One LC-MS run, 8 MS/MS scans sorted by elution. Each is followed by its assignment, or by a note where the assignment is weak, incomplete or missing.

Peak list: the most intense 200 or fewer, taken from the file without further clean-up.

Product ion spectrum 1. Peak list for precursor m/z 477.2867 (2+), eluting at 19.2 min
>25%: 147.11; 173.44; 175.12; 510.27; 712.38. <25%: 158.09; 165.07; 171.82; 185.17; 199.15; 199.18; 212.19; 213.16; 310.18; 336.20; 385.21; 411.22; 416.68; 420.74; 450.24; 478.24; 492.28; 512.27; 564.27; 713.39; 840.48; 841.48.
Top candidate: IKSITTYK
Chance of being right: 95%
Theoretical neutral mass: 952.5593 Da
Error: -0.5 ppm
Cleavages seen: 6 of 7
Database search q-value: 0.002
Order not shown by the fragments: S3-I4
Peak identities: 147.11 y1, 310.18 y2, 411.22 y3, 512.27 y4, 712.38 y6, 840.48 y7, 420.74 y7²⁺, 713.39 y6 M+1, 841.48 y7 M+1

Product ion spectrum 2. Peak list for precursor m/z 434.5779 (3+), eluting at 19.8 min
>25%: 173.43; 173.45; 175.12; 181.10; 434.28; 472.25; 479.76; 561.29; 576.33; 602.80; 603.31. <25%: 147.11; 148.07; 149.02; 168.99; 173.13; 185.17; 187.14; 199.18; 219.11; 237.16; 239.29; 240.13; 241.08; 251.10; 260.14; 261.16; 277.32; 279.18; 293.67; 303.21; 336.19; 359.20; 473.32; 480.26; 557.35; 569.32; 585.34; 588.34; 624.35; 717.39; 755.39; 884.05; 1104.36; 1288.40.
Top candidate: none found

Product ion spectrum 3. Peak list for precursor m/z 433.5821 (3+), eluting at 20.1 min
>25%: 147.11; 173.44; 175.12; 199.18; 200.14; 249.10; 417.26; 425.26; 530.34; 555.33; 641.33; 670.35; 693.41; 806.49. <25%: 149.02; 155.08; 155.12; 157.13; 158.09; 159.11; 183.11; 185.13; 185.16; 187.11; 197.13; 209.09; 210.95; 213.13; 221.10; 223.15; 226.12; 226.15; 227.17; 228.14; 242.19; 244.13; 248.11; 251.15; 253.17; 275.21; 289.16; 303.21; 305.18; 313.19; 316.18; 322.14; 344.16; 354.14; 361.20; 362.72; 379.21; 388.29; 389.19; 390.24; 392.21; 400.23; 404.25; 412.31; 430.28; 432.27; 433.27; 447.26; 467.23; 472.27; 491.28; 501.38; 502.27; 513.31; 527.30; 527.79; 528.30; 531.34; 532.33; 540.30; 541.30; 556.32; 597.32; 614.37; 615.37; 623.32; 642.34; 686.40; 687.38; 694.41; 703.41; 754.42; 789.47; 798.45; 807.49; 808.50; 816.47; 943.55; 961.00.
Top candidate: NLQHIYINKR
Chance of being right: 99%
Theoretical neutral mass: 1297.7255 Da
Error: -0.8 ppm
Cleavages seen: 8 of 9
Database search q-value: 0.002
Order not shown by the fragments: N1-L2
Peak identities: 175.12 y1, 303.21 y2, 417.26 y3, 530.34 y4, 693.41 y5, 806.49 y6, 943.55 y7, 472.27 y7²⁺, 228.14 b2, 158.09 y1-NH3, 400.23 y3-NH3, 513.31 y4-NH3, 789.47 y6-NH3, 527.79 y8-NH3²⁺, 200.14 a2, 379.21 LQH internal, 694.41 y5 M+1, 807.49 y6 M+1

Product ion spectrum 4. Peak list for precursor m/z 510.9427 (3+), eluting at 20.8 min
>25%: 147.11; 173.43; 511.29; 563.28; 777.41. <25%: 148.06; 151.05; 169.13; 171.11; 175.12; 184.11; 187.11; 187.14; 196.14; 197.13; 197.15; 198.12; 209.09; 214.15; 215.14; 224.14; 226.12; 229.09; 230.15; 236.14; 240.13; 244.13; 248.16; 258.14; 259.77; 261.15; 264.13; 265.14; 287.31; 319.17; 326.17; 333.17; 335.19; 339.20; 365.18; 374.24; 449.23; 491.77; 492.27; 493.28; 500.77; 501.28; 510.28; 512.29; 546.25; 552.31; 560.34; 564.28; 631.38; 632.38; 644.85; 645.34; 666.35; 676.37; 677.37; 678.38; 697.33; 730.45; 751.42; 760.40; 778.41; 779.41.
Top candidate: NKGDEEKVASVLNK
Chance of being right: 95%
Theoretical neutral mass: 1529.8049 Da
Error: +0.9 ppm
Cleavages seen: 7 of 13
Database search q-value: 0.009
Order not shown by the fragments: N1-K2, G3-K7, S10-V11
Peak identities: 147.11 y1, 261.15 y2, 374.24 y3, 560.34 y5, 631.38 y6, 730.45 y7, 644.85 y12²⁺, 244.13 y2-NH3, 226.12 b2-NH3, 240.13 VAS-H2O internal, 258.14 VAS internal, 632.38 y6 M+1, 645.34 y12²⁺ M+1

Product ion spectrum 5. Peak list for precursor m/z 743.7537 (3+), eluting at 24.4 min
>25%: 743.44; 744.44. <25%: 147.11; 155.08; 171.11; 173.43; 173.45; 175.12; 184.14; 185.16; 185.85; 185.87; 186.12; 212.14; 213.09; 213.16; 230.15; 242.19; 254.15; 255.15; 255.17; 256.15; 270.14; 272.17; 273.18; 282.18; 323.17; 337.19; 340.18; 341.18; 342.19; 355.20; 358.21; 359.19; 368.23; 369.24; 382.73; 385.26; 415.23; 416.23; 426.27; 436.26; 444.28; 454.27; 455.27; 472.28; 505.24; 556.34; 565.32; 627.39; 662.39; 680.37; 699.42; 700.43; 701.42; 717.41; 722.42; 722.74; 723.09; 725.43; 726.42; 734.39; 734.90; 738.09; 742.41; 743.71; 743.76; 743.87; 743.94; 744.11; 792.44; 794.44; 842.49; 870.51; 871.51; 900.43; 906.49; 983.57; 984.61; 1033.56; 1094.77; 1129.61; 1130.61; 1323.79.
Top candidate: not identified

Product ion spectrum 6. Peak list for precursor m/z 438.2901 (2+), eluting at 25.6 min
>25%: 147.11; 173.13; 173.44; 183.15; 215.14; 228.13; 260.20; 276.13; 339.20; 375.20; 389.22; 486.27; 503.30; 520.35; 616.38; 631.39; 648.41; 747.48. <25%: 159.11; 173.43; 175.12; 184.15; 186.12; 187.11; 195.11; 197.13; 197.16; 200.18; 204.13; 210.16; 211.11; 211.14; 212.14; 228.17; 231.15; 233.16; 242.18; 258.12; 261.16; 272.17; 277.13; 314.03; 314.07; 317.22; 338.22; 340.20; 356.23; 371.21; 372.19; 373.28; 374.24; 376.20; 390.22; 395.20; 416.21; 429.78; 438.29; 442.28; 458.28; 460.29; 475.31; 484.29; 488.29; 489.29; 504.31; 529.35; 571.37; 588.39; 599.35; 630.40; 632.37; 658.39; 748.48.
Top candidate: KVQFLLK
Chance of being right: 95%
Theoretical neutral mass: 874.5640 Da
Error: +1.9 ppm
Cleavages seen: 6 of 6
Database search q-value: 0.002
Order not shown by the fragments: none
Peak identities: 147.11 y1, 260.20 y2, 373.28 y3, 520.35 y4, 648.41 y5, 747.48 y6, 374.24 y6²⁺, 228.17 b2, 356.23 b3, 503.30 b4, 616.38 b5, 242.18 y2-H2O, 631.39 y5-NH3, 210.16 b2-H2O, 211.14 b2-NH3, 338.22 b3-H2O, 339.20 b3-NH3, 486.27 b4-NH3, 599.35 b5-NH3, 200.18 a2, 475.31 a4, 588.39 a5, 429.78 p-NH3²⁺, 438.29 p²⁺, 375.20 VQF internal, 389.22 QFL internal, 488.29 VQFL internal, 340.20 b3-NH3 M+1, 376.20 VQF internal M+1, 390.22 QFL internal M+1, 489.29 VQFL internal M+1, 504.31 b4 M+1, 748.48 y6 M+1

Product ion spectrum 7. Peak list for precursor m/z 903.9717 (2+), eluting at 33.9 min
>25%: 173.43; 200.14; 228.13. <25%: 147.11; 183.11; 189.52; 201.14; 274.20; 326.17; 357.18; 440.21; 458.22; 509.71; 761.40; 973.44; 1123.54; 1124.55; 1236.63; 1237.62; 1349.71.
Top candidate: AKEEIEWLLNRDYK
Chance of being right: 45%
Competing matches: AKEEIEWLINRDYK [45%]
I/L variants: identical fragment masses.
Peak identities (first sequence): 147.11 y1, 1236.63 y9, 1349.71 y10, 200.14 b2, 458.22 b4, 183.11 b2-NH3, 440.21 b4-H2O, 201.14 b2 M+1

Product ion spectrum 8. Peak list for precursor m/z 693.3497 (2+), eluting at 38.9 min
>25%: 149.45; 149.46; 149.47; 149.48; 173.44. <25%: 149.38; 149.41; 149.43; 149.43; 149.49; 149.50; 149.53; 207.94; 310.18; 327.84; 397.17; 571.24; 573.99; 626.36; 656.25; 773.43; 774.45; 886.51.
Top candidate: unknown

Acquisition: The biological material was derived from Clostridioides difficile 630. Sample details: strain: 630; material: cell lysate; extract: RNA-bait pull-down eluate (streptavidin beads). Proteins were digested with trypsin. Peptides were fragmented with HCD and the spectra were recorded on Orbitrap Fusion.